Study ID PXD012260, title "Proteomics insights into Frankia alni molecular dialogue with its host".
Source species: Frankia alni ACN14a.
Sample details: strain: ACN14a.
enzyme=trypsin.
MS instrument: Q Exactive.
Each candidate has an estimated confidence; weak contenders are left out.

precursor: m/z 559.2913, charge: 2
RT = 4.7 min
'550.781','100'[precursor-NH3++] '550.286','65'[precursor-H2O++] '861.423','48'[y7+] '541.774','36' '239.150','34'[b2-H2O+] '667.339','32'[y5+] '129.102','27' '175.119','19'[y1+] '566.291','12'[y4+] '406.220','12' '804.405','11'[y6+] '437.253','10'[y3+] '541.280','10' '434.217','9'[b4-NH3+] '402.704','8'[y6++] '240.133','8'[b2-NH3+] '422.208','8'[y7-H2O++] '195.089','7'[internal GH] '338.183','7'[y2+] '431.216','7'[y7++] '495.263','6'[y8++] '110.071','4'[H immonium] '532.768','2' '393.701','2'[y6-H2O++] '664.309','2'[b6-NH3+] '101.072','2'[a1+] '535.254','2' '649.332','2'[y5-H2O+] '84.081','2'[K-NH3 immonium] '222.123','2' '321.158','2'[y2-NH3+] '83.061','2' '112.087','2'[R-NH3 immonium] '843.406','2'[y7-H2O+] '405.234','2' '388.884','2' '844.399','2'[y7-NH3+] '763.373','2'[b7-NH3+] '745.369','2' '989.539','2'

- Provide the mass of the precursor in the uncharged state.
  First m/z − 1.00728, then × 2: 1116.568 Da.

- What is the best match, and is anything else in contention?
  #1 QKGHTEVYR (0.99)